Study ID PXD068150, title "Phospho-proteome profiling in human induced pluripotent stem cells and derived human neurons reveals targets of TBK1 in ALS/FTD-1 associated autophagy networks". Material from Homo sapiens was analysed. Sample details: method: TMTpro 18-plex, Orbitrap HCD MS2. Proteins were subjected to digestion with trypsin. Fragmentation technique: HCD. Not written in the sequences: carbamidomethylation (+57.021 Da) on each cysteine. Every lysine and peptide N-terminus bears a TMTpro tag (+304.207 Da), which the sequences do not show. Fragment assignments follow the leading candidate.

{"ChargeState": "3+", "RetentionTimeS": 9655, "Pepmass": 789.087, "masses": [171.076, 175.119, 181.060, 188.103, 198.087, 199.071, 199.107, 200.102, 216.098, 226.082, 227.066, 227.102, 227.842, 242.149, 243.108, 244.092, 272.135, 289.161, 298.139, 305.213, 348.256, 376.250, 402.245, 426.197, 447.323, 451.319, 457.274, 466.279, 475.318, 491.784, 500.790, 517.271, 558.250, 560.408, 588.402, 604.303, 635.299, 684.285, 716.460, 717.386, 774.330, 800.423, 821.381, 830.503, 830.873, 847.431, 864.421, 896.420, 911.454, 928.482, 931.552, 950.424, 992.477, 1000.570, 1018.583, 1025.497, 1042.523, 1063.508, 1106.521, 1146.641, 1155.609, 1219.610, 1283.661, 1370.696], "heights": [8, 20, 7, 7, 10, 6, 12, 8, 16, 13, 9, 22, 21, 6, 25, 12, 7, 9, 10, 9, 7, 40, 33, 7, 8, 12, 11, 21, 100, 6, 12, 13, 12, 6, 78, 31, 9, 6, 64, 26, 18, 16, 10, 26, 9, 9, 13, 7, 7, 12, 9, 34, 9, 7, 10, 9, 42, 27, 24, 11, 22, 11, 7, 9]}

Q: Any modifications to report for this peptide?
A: Yes (oxidation on M12).

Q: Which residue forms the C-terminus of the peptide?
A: It is arginine (R).

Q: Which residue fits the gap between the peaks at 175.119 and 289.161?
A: Measured gap 114.042 versus residue mass 114.043: a match to asparagine (N).

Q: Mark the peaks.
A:
* 175.119 = y1
* 289.161 = y2
* 402.245 = y3
* 517.271 = y4
* 604.303 = y5
* 717.386 = y6
* 864.421 = y7
* 992.477 = y8
* 1106.521 = y9
* 1219.610 = y10
* 376.250 = b1
* 475.318 = b2
* 588.402 = b3
* 716.460 = b4
* 830.503 = b5
* 931.552 = b6
* 1018.583 = b7
* 1146.641 = b8
* 272.135 = y2-NH3
* 800.423 = y7-CH4SO
* 928.482 = y8-CH4SO
* 1042.523 = y9-CH4SO
* 1155.609 = y10-CH4SO
* 1283.661 = y11-CH4SO
* 1370.696 = y12-CH4SO
* 1000.570 = b7-H2O
* 348.256 = a1
* 447.323 = a2
* 560.408 = a3
* 188.103 = internal NT-CO
* 198.087 = internal NT-H2O
* 216.098 = internal NT
* 242.149 = internal LQ
* 243.108 = internal QN
* 305.213 = whole tag

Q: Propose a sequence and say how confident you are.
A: AVLQNTSQINQM[Oxidation]LSDLNR (prob. 0.99)

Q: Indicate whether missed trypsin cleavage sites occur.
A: It has none.

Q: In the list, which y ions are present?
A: y1, y2, y3, y4, y5, y6, y7, y8, y9 and y10.

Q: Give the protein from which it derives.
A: DNA-binding protein RFX2 (RFX2, P48378), residues 526 to 543; it is shared, with other genes numbering 1.

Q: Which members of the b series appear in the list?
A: b1, b2, b3, b4, b5, b6, b7 and b8.